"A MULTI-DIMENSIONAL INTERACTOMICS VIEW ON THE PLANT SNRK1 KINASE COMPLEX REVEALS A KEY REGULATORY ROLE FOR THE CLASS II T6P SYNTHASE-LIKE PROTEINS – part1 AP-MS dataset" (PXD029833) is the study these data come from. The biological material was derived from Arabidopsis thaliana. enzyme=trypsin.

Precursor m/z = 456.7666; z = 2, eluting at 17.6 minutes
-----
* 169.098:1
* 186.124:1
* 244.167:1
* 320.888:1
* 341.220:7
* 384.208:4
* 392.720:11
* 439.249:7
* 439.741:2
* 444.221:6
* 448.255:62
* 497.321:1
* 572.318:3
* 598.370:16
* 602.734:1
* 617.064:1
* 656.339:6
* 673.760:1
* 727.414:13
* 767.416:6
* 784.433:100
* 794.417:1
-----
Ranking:
* KGETRPPK, probability 0.99
Formula: C39H69N13O12; Matched intensity: 90%; Backbone bonds with an ion: 6 of 7; Protein: Chaperone DnaJ-domain superfamily protein (At5g22080, Q9C580); Species: Arabidopsis thaliana; Order not fixed by the main ion series: P7-K8
Peak assignments:
-----
* 169.098:1 b2-NH3
* 186.124:1 b2
* 244.167:1 y2
* 320.888:1 unknown
* 341.220:7 y3
* 384.208:4 y7-NH3++
* 392.720:11 y7++
* 439.249:7 unknown
* 439.741:2 unknown
* 444.221:6 internal GETR
* 448.255:62 parent-NH3++
* 497.321:1 y4
* 572.318:3 b5
* 598.370:16 y5
* 602.734:1 unknown
* 617.064:1 unknown
* 656.339:6 unknown
* 673.760:1 unknown
* 727.414:13 y6
* 767.416:6 unknown
* 784.433:100 y7
* 794.417:1 unknown
-----